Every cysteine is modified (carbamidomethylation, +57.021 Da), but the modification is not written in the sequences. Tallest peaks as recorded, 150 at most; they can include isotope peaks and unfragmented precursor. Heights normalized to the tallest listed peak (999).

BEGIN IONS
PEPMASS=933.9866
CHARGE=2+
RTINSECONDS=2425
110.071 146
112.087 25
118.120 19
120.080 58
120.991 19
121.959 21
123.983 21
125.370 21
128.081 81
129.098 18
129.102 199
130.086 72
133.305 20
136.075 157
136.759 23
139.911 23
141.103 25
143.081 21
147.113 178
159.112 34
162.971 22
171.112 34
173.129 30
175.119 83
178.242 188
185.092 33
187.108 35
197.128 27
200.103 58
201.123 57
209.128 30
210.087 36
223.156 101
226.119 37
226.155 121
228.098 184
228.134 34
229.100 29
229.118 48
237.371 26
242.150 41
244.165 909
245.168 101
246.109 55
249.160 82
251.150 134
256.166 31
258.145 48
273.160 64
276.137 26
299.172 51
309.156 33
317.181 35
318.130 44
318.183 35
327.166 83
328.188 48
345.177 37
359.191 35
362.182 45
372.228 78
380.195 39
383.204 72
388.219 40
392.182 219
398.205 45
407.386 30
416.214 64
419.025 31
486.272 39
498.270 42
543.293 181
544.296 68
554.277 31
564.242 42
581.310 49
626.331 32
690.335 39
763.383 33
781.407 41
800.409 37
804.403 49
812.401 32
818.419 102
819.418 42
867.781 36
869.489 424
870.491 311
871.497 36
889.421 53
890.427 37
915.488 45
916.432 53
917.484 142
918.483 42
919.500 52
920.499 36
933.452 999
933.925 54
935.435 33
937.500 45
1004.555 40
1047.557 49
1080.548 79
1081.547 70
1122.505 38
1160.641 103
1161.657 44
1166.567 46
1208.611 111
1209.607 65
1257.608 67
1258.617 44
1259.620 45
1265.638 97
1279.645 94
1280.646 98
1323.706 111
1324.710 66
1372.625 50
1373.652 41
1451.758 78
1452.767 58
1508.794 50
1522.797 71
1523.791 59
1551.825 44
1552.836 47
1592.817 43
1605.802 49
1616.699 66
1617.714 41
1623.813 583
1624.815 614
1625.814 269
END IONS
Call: ASSVAQYLQTRFGVDPK
Assignment confidence: confident
Competing matches: none
PTMs: none
Molecular formula: C83H131N23O26
Monoisotopic mass: 1865.9636 Da
Precursor error: -2.6 ppm
Cleavages seen: 10 of 16
Residues the ladder does not order: A1-S3, T10-V14
Marked peaks: y2 (244.165), b15 M+1 (1624.815), b15 (1623.813), b15 M+2 (1625.814), y1-H2O (129.102), b3-H2O (228.098), y1 (147.113), immonium Y (136.075), y2-H2O (226.155), y11 (1323.706), y10 (1160.641), y2 M+1 (245.168), b4-H2O (327.166), y12 (1451.758), y1-NH3 (130.086), y13 (1522.797), y11 M+1 (1324.710), b5 (416.214), y13 M+1 (1523.791), y12 M+1 (1452.767), immonium F (120.080), b3 (246.109), y8 (919.500), internal-VAQ (299.172), b14 (1508.794), y9 (1047.557), b15-H2O (1605.802), internal-SVA (258.145), b5-H2O (398.205), a5 (388.219), b4 (345.177), y8 M+1 (920.499), a4 (317.181), y3 (359.191), b15²⁺ (812.401), b3-H2O M+1 (229.100), immonium R-NH3 (112.087)
Probably mixed in: YIDLVVNDGVKETFEK/2 at m/z 934.98, with b3 (392.182), y6 (781.407), y8 (937.500), y10 (1166.567), y11 (1265.638), y14 (1592.817)

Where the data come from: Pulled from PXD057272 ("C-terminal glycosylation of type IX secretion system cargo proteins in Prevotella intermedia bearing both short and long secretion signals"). The analysed material came from Prevotella intermedia ATCC 25611 = DSM 20706. Sample conditions: strain: ATCC 25611; medium: brain-heart infusion and tryptic soy broth with hemin, vitamin K and cysteine; time: 24 h growth. Proteolysis: trypsin. For these measurements the instrument was Orbitrap Fusion Lumos.